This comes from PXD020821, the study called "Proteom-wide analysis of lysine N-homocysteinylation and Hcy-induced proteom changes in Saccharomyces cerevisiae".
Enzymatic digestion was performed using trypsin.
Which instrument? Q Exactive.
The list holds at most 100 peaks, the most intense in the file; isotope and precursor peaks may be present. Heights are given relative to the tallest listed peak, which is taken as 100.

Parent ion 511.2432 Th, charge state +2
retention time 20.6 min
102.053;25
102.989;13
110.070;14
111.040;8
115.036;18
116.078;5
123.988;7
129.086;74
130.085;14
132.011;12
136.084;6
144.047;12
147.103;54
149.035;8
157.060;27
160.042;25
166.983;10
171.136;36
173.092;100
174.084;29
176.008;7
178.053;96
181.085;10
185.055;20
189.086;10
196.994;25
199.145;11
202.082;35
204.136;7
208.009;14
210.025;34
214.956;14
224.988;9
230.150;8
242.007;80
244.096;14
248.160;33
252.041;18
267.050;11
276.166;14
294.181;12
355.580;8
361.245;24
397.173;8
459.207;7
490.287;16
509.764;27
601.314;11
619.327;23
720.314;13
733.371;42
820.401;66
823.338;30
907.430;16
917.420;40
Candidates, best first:
#1 NSSNEELTK - 99%
Calculated monoisotopic mass: 1020.4724 Da
Explained intensity: 28%
Precursor neutral mass: 1020.472 Da
Peaks accounted for:
820.401 y_7
733.371 y_6
202.082 b_2
248.160 y_2
174.084 a_2
102.053 E immonium
361.245 y_3
619.327 y_5
185.055 b_2-NH3
490.287 y_4
907.430 y_8
130.085 y_1-NH3
601.314 y_5-H2O
230.150 y_2-H2O